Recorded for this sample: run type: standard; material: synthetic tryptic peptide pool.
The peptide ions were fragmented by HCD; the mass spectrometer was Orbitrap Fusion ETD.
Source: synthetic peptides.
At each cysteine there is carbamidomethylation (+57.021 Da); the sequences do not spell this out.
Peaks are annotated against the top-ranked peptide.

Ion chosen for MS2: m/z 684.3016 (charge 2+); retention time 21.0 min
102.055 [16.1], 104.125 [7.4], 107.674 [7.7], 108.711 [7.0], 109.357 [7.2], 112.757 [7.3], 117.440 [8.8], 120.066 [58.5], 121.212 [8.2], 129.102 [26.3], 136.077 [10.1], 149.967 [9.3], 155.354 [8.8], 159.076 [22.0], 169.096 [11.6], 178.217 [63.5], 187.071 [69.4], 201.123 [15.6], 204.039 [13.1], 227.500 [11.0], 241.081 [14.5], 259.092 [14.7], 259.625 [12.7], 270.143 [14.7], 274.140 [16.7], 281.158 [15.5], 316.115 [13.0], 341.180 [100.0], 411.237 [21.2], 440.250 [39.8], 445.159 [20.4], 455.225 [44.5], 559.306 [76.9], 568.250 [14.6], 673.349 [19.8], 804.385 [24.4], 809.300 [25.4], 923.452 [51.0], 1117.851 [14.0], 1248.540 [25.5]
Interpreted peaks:
- y1 +T, 120.07
- y5, 559.31
- y6 +N, 673.35
- y8 +SY, 923.45
- b2 +GE, 187.07
- b3 +E, 316.12
- b4 +E, 445.16
- b7 +SYN, 809.30
- b11, 1248.54
- y1-H2O, 102.06
- y2-H2O, 201.12
- a2, 159.08
- int(EE-H2O), 241.08
- int(EE), 259.09
- int(PDK), 341.18
- int(PDKV), 440.25
- int(NPDK), 455.23
- Y immonium, 136.08
Assignment: GEEESYNPDKVT 99%
Modified residues: none
Chemical formula: C57H86N14O25
Theoretical neutral mass: 1366.5889 Da
Precursor error: -0.2 ppm
Bonds covered: 6 of 11